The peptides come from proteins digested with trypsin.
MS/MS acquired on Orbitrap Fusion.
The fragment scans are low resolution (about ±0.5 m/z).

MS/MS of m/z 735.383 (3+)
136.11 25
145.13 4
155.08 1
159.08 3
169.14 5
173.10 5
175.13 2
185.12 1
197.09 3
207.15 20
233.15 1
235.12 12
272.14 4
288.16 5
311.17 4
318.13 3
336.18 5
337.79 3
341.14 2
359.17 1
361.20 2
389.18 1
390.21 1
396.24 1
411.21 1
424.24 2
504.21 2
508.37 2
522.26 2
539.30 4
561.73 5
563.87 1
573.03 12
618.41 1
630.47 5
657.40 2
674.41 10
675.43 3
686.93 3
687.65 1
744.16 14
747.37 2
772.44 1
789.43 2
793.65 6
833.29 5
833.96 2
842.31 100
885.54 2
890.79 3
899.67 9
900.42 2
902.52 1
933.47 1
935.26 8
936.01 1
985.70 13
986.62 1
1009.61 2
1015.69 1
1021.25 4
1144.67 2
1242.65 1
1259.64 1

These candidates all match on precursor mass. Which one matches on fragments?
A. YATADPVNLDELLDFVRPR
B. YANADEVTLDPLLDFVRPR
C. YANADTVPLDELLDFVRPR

Answer: A (YATADPVNLDELLDFVRPR).

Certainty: confident, 99%
Peak identities: 136.11: imm. Y; 207.15: a2; 235.12: b2; 272.14: y2; 318.13: b3-18; 336.18: b3; 337.79: y5(2+); 561.73: y14(3+); 573.03: y9(2+); 630.47: y10(2+); 674.41: y5; 675.43: y5+i; 686.93: y11(2+); 744.16: y12(2+); 793.65: y13(2+); 842.31: y14(2+); 885.54: y7-17; 899.67: y15(2+); 935.26: y16(2+); 985.70: y17(2+); 1021.25: y18(2+); 1144.67: y9